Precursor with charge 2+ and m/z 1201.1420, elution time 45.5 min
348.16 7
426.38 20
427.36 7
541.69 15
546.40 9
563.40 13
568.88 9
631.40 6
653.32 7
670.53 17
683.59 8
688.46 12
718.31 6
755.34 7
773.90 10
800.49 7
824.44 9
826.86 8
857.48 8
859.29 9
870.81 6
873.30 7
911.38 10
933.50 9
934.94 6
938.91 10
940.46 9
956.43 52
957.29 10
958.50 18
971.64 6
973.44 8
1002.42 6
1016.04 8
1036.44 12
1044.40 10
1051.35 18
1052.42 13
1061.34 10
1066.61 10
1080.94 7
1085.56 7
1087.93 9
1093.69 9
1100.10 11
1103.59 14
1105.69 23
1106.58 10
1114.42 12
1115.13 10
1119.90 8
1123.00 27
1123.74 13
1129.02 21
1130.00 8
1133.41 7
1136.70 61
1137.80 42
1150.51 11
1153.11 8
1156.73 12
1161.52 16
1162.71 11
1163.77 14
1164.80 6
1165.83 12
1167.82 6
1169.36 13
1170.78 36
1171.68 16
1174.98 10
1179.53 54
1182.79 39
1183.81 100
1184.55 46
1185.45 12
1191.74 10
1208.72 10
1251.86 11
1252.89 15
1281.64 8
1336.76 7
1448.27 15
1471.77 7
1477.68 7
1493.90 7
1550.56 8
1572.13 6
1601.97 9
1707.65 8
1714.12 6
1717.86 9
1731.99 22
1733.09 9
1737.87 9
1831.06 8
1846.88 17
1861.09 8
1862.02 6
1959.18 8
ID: RLREDFGFEGTPVQVEIRPR
Confidence: strong
Mods: none
Formula: C106H169N33O31
Theoretical neutral mass: 2400.2662 Da
Backbone bonds with an ion: 5 of 19
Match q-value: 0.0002
Observed mass: 2400.269 Da
Assignments:
y15 or b15	1731.99
b3	426.38
y5 or b5	670.53
b19++ or y19-H2O++	1114.42
y11	1251.86
y18++	1066.61
y9	1093.69
b7-NH3	857.48
b16	1861.09
y17-NH3	1959.18
b3 isotope	427.36
b6-NH3	800.49
b16 isotope	1862.02

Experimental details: This one is from Cutibacterium granulosum DSM 20700. Enzyme used for proteolysis: trypsin. Tandem mass spectra were obtained on Orbitrap Fusion Lumos by means of CID fragmentation. MS2 resolution: low (0.5 m/z tolerance).